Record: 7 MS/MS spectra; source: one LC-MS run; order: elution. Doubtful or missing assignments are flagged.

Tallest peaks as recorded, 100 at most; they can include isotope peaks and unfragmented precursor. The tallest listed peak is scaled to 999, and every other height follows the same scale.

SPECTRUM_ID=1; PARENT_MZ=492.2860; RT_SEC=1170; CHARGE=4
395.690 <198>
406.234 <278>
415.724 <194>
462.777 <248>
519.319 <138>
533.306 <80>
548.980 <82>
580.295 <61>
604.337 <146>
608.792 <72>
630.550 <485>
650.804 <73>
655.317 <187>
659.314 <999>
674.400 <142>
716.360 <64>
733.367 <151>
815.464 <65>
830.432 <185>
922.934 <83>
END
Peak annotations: b7++ (406.234); y7++ (415.724); b8++ (462.777); b9++ (519.319); y4+ (533.306); y5+ (604.337); b6+ (674.400); y6-NH3+ (716.360); y7+ (830.432)
Peptide candidates:
1. HVIIPNHILVPEAERTK - 90%
PTMs: none; Molecular formula: C89H148N26O24; Theoretical neutral mass: 1965.1160 Da; Bond coverage: 7 of 16; Cleavage: one end was not made by the enzyme; Residues the ladder does not order: H1-N6, P11-E12, E14-K17

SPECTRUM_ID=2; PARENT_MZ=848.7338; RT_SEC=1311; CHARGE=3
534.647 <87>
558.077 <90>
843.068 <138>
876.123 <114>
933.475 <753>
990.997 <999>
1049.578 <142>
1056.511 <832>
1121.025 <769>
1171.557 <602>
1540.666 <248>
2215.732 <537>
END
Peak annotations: p-NH3+++ (843.068); y17++ (933.475); y18++ (990.997); y19++ (1056.511); y20++ (1121.025); y21++ (1171.557)
Peptide candidates:
1. AMTEMN(deam)GAFC(cam)SSRQMRVGIATPK - 60%

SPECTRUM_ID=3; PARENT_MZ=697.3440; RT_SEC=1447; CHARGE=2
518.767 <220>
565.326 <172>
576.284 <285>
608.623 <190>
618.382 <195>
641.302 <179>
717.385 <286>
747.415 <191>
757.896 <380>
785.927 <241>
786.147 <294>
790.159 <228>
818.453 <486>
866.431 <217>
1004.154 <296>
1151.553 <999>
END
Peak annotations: y9++ (518.767); y10++ (576.284); y5+ (618.382); y6+ (747.415); y7+ (818.453); y10+ (1151.553)
Peptide candidates:
1. LEDSMAEKMLAR - 90%
PTMs: none; Molecular formula: C57H100N16O20S2; Theoretical neutral mass: 1392.6741 Da; Bond coverage: 5 of 11; Cleavage: one end was not made by the enzyme; Residues the ladder does not order: L1-E2, S4-M5, K8-R12

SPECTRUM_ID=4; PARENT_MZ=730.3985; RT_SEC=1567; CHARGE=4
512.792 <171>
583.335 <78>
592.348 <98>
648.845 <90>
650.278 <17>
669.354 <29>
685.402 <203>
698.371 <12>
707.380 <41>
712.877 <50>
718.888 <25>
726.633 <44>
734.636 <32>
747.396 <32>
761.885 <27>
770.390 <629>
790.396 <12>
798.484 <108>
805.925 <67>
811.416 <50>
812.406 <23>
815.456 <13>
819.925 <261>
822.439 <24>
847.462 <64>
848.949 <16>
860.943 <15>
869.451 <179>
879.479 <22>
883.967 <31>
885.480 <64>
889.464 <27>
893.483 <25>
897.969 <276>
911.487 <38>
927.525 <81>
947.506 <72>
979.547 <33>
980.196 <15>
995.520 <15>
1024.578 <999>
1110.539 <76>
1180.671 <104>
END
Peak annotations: nothing assigned
Peptide candidates: unidentified

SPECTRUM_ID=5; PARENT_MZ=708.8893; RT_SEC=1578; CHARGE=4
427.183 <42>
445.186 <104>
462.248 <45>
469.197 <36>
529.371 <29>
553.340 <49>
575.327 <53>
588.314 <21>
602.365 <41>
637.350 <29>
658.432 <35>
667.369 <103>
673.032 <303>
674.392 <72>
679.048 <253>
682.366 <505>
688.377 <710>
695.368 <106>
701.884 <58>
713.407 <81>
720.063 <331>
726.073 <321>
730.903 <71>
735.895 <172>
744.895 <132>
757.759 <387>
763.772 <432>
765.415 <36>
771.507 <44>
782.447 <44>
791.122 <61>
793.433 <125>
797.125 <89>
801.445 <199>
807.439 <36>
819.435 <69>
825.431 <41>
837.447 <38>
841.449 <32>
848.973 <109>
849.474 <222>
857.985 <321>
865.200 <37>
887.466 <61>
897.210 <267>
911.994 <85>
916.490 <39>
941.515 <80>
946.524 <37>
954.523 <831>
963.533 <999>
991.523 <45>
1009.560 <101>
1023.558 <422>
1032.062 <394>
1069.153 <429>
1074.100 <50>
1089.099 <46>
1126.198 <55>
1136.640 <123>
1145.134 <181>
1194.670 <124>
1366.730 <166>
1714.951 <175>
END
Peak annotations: y4-H2O+ (427.183); y4+ (445.186); int. IPNH (462.248); b4-NH3+ (469.197); int. PNHIL (575.327); b17+++ (688.377); b11++ (695.368); y13-H2O++ (713.407); b18+++ (726.073); b12-H2O++ (735.895); b12++ (744.895); b19+++ (763.772); b13++ (801.445); b14-H2O++ (848.973); b14-NH3++ (849.474); b14++ (857.985); b16-H2O++ (954.523); b16++ (963.533); b17-NH3++ (1023.558); b17++ (1032.062); b19-NH3++ (1136.640); b19++ (1145.134); b20++ (1194.670); b14+ (1714.951)
Peptide candidates:
1. QLEDLQIQRQHVIIPNHILVPEAE - 90%
PTMs: none; Molecular formula: C126H206N36O38; Theoretical neutral mass: 2831.5294 Da; Bond coverage: 9 of 23; Cleavage: one end was not made by the enzyme; Residues the ladder does not order: Q1-H11, P15-N16, P21-E24

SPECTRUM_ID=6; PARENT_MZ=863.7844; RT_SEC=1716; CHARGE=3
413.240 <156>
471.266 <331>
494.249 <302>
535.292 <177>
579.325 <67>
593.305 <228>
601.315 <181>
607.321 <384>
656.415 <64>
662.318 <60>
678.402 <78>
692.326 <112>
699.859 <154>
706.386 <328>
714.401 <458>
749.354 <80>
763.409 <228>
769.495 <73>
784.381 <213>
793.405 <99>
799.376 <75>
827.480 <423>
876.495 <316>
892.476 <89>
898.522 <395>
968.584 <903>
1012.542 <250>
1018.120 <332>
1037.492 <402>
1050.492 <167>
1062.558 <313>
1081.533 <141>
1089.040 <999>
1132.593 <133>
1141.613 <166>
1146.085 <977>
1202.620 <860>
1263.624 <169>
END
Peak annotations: b12++ (535.292); b7+ (601.315); b16++ (699.859); b8+ (714.401); b18-NH3++ (784.381); y8+ (793.405); b9+ (827.480); y9+ (892.476); b10+ (898.522); b11+ (1012.542); b24++ (1089.040)
Peptide candidates:
1. KAGGVGMILANGASNGEGLVGDAHLIPA - 90%
PTMs: none; Molecular formula: C111H185N33O36S; Theoretical neutral mass: 2588.3381 Da; Bond coverage: 10 of 27; Protein match: Subtilisin-like protease SBT1.6 (SBT1.6, O49607); Position in protein: 415-442; Cleavage: one end was not made by the enzyme; Residues the ladder does not order: K1-M7, A13-G16, E17-L19, G21-H24, L25-A28

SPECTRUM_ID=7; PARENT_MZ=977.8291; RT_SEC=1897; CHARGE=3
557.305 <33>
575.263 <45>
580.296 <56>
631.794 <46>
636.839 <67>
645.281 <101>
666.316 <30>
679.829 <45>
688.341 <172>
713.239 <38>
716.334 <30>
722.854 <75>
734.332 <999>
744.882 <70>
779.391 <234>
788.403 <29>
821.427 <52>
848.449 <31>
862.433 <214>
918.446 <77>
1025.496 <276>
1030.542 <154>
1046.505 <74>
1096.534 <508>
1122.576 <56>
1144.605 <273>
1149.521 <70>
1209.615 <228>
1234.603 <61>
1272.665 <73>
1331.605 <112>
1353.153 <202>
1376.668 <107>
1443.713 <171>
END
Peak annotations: b11++ (636.839); b12-NH3++ (679.829); b12++ (688.341); y7-H2O+ (716.334); y7+ (734.332); b13++ (744.882); b14-H2O++ (779.391); b14++ (788.403); y8+ (862.433); y9+ (1025.496); y10+ (1096.534); b10+ (1144.605); y11+ (1209.615); b11+ (1272.665); y24++ (1353.153); y13+ (1443.713)
Peptide candidates:
1. IIGFDNTRQVQCISFIAYKPPSFTDA - 90%
PTMs: none; Molecular formula: C134H203N33O39S; Theoretical neutral mass: 2930.4637 Da; Bond coverage: 11 of 25; Residues the ladder does not order: G3-V10, P20-A26

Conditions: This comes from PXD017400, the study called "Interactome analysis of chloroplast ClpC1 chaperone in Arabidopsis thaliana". The biological source of the sample is Arabidopsis thaliana. Experimental condition: material: rosette leaf, StrepTactin affinity eluate. Proteins were digested with trypsin. Spectra were acquired on Q Exactive.